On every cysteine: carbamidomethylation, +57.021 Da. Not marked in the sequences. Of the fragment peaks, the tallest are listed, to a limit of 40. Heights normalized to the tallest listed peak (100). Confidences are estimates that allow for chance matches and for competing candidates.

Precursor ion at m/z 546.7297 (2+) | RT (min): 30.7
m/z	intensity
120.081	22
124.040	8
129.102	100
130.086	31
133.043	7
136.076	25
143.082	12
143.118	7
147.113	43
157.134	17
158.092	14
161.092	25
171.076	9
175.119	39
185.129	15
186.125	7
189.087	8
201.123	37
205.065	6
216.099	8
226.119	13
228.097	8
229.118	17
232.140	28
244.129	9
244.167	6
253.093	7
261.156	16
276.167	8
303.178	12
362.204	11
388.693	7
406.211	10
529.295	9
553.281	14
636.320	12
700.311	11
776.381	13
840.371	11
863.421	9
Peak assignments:
* 129.102 = y1-H2O
* 147.113 = y1
* 130.086 = y1-NH3
* 161.092 = a2
* 120.081 = imm(F)
* 553.281 = y4
* 636.320 = y5-CH4SO
* 840.371 = y7-CH4SO
* 700.311 = y5
* 406.211 = y3
* 171.076 = b2-H2O
* 228.097 = b3-H2O
* 189.087 = b2
* 133.043 = imm(C(cam))
Possible identities:
* TSGM[Oxidation]M[Oxidation]FCVK (99%)
Formula: C44H73N11O15S3
Share of listed intensity explained: 46%
Neutral mass: 1091.445 Da

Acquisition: Digest: trypsin. For these measurements the instrument was Q Exactive.